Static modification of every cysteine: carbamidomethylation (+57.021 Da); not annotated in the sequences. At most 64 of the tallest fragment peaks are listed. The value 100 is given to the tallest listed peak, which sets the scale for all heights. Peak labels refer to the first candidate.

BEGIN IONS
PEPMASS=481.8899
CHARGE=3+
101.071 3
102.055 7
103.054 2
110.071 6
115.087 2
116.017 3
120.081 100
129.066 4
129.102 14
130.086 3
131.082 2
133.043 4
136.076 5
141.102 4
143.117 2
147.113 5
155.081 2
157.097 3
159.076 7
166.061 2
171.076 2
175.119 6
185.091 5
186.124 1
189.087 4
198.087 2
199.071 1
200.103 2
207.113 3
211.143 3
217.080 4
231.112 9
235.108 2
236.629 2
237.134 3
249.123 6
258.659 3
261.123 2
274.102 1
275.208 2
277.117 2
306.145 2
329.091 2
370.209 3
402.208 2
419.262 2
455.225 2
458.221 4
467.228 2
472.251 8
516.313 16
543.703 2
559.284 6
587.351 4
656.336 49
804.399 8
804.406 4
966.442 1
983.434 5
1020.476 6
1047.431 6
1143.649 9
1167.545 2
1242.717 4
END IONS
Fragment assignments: y1 (147.113) | y2 (275.208) | y4 (419.262) | y5 (516.313) | y5^2 (258.659) | y6 (587.351) | y8 (804.406) | y9^2 (467.228) | y10 (1020.476) | y11 (1167.545) | b2 (277.117) | y1-H2O (129.102) | y1-NH3 (130.086) | y9-H2O^2 (458.221) | a1 (102.055) | a2 (249.123) | internal PG (155.081) | internal SE-CO (189.087) | internal SE-H2O (199.071) | internal FS-CO (207.113) | internal SE (217.080) | internal FS (235.108) | internal SEG (274.102) | internal PGSK (370.209) | immonium F (120.081) | immonium C(cam) (133.043)
Peptide call: EFFSEGCAPGSKK, near certain, 99%
PTMs: only the fixed ones; Chemical formula: C63H94N16O21S; Mass error: -1.5 ppm; Intensity explained: 53%; Bond coverage: 9 of 12; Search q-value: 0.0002; Precursor neutral mass: 1442.648 Da; Termini: one end was not made by the enzyme; Order not shown by the fragments: E1-F2, G6-C7, G10-S11

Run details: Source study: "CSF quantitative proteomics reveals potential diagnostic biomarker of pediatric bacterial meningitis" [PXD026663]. Sample organism: Homo sapiens. Sample conditions: material: cerebrospinal fluid. The proteins had been digested by trypsin. Mass spectrometer used: Q Exactive. Multiply charged fragments may be listed at their singly charged m/z, since the data were charge-deconvoluted.